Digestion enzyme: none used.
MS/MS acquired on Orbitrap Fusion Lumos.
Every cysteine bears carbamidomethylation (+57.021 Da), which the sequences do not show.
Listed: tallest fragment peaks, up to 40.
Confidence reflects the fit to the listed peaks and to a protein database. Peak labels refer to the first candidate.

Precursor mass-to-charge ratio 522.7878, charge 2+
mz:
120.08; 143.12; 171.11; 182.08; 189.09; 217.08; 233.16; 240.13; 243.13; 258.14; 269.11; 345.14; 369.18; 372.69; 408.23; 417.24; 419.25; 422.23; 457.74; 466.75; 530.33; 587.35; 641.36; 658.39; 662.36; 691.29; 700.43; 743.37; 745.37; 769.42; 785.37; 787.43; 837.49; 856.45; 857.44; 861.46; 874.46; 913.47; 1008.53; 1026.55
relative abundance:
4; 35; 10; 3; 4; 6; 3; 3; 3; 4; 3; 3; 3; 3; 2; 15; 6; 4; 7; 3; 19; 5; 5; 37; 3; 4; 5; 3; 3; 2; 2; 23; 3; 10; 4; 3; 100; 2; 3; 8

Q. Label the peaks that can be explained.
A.
- 143.12: a2
- 171.11: b2
- 189.09: internal SE-CO
- 217.08: internal SE
- 240.13: b3-H2O
- 243.13: y2-H2O
- 258.14: b3
- 345.14: internal SEQ
- 369.18: b4-H2O
- 417.24: y3
- 530.33: y4
- 641.36: y5-NH3
- 658.39: y5
- 769.42: y6-H2O
- 787.43: y6
- 856.45: y7-H2O
- 857.44: y7-NH3
- 874.46: y7
- 913.47: b8

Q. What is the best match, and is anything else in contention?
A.
  GLSEQIREL	very high, 99%

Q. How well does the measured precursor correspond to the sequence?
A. Theoretical m/z 522.7878; mass error -0.1 ppm.

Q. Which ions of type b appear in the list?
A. b2, b3 and b8.